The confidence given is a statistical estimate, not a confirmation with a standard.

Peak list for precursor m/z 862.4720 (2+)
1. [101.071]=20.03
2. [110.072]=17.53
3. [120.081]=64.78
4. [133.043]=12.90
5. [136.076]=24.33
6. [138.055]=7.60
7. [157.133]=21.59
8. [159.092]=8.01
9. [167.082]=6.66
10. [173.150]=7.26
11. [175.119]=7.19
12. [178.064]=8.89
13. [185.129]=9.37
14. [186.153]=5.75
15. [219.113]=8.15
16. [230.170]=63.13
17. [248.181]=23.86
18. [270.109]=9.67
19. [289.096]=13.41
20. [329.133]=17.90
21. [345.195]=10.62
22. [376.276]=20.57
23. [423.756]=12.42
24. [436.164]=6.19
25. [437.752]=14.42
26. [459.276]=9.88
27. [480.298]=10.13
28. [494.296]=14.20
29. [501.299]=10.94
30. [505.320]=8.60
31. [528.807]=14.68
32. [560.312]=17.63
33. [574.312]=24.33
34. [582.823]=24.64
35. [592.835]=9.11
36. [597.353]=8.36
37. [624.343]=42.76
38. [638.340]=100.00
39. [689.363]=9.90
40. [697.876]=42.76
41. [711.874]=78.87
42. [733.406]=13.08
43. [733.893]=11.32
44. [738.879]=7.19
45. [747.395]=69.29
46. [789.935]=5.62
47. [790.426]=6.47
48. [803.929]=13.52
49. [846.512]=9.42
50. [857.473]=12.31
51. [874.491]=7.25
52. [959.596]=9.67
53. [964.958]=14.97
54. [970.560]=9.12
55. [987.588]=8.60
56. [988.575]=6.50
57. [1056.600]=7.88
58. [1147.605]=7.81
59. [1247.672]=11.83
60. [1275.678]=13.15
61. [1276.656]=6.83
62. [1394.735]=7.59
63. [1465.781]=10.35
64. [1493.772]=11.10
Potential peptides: {"[+229.1629]-DRLPYIC[+57.0215]QFAIV": "firm"}
Modifications: a TMT 6/10/11-plex tag on the N-terminus and carbamidomethylation on C7; Theoretical neutral mass: 1722.9330 Da; Precursor mass error: -2.1 ppm; Explained intensity: 61%; From protein: C-type lectin domain family 3 member B (CLEC3B, A0A8C0N269); Residues: 191-202
Fragment annotation:
1. [101.071]=20.03 Q immonium
2. [110.072]=17.53 ?
3. [120.081]=64.78 F immonium
4. [133.043]=12.90 C(cam) immonium
5. [136.076]=24.33 Y immonium
6. [138.055]=7.60 ?
7. [157.133]=21.59 internal-AI-CO
8. [159.092]=8.01 ?
9. [167.082]=6.66 ?
10. [173.150]=7.26 ?
11. [175.119]=7.19 ?
12. [178.064]=8.89 ?
13. [185.129]=9.37 internal-AI
14. [186.153]=5.75 ?
15. [219.113]=8.15 internal-FA
16. [230.170]=63.13 intact tag
17. [248.181]=23.86 ?
18. [270.109]=9.67 ?
19. [289.096]=13.41 internal-C[+57.0215]Q
20. [329.133]=17.90 ?
21. [345.195]=10.62 b1
22. [376.276]=20.57 ?
23. [423.756]=12.42 ?
24. [436.164]=6.19 internal-C[+57.0215]QF
25. [437.752]=14.42 ?
26. [459.276]=9.88 ?
27. [480.298]=10.13 ?
28. [494.296]=14.20 b6++
29. [501.299]=10.94 b2
30. [505.320]=8.60 ?
31. [528.807]=14.68 ?
32. [560.312]=17.63 y5-NH3
33. [574.312]=24.33 b7++
34. [582.823]=24.64 ?
35. [592.835]=9.11 ?
36. [597.353]=8.36 b3-NH3
37. [624.343]=42.76 ?
38. [638.340]=100.00 b8++
39. [689.363]=9.90 ?
40. [697.876]=42.76 ?
41. [711.874]=78.87 b9++
42. [733.406]=13.08 ?
43. [733.893]=11.32 ?
44. [738.879]=7.19 b10-NH3++
45. [747.395]=69.29 b10++
46. [789.935]=5.62 ?
47. [790.426]=6.47 ?
48. [803.929]=13.52 b11++
49. [846.512]=9.42 ?
50. [857.473]=12.31 b5-NH3
51. [874.491]=7.25 b5
52. [959.596]=9.67 ?
53. [964.958]=14.97 ?
54. [970.560]=9.12 b6-NH3
55. [987.588]=8.60 b6
56. [988.575]=6.50 ?
57. [1056.600]=7.88 ?
58. [1147.605]=7.81 b7
59. [1247.672]=11.83 a8
60. [1275.678]=13.15 b8
61. [1276.656]=6.83 ?
62. [1394.735]=7.59 ?
63. [1465.781]=10.35 a10
64. [1493.772]=11.10 b10

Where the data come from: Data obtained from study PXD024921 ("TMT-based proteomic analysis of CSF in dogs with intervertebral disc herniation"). The material is from Canis lupus familiaris. The study profiles cerebrospinal fluid proteins in dogs with intervertebral disc herniation and in healthy control dogs, to find disease-related proteins and pathways. Nine affected and six healthy dogs were labelled with TMT 10-plex across two multiplexed experiments, each including a pooled internal standard. Metabolomics was done separately. Recorded for this sample: material: cerebrospinal fluid; multiplexed groups: intervertebral disc herniation and healthy control, with pooled internal standard. The peptides come from proteins digested with trypsin. Instrument: Q Exactive Plus.